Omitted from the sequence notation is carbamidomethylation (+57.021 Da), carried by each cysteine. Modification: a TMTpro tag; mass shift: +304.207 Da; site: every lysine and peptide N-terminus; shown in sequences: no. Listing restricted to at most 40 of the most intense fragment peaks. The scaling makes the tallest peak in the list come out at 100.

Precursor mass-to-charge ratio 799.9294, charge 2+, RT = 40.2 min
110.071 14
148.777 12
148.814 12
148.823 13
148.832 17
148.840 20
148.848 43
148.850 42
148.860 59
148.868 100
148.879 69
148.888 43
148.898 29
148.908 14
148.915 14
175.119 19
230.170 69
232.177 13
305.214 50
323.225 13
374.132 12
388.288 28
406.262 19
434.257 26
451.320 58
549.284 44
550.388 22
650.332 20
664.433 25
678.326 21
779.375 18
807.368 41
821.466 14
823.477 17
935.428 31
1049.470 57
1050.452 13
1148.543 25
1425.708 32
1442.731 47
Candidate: EDEEQNVK
Assignment confidence: confident
Not ruled out: none
Mods: only the fixed ones
Calculated monoisotopic mass: 1597.8445 Da
Explained intensity: 37%
Bonds covered: 7 of 7
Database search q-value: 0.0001
Protein's organism: Mus musculus
Observed mass: 1597.844 Da
Explained peaks:
305.21 whole tag
406.26 a(1)
434.26 b(1)
451.32 y(1)
549.28 b(2)
550.39 y(2)
650.33 a(3)
664.43 y(3)
678.33 b(3)
779.38 a(4)
807.37 b(4)
935.43 b(5)
1049.47 b(6)
1148.54 b(7)

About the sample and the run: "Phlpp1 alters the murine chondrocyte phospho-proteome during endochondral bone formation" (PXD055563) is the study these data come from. organism=Mus musculus. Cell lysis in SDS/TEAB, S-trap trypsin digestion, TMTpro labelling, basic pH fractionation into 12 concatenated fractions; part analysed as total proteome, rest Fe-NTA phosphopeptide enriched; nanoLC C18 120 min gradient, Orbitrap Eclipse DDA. Conditions of this sample: material: chondrocytes; extract: total protein (unenriched); fraction: 08. The digestion used trypsin.